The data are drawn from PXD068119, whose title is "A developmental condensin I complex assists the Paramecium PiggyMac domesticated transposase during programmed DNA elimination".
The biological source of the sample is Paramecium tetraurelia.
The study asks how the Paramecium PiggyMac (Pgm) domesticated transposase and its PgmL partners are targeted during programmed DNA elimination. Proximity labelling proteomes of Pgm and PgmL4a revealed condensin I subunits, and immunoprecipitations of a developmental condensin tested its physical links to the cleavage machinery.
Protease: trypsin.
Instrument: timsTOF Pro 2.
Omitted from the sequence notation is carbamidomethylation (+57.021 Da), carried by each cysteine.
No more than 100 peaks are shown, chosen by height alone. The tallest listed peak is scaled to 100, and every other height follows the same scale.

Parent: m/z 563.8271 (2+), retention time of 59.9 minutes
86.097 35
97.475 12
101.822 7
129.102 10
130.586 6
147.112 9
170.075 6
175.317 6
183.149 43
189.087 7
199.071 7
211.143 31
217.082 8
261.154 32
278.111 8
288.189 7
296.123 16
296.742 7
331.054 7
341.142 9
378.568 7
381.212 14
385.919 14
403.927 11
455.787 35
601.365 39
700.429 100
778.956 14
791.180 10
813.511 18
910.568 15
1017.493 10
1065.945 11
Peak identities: y1 (147.112); y2 (261.154); y5 (601.365); y6 (700.429); y7 (813.511); y8 (910.568); y8++ (455.787); b2 (217.082); y1-H2O (129.102); b2-H2O (199.071); b3-H2O (296.123); a2 (189.087); internal-PL-CO (183.149); internal-PL (211.143); imm L/I (86.097)
Best hit: ESPLVNLLNK
How sure: almost certain
Mods: none | Theoretical neutral mass: 1125.6394 Da | Precursor error: +0.2 ppm | Bond coverage: 6 of 9 | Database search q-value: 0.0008 | Protein match: PiggyBac transposable element-derived protein domain-containing protein (GSPATT00016627001, A0DFJ7) | Protein's organism: Paramecium tetraurelia | Observed mass: 1125.640 Da | Stretches of unproven order: E1-S2, N6-L8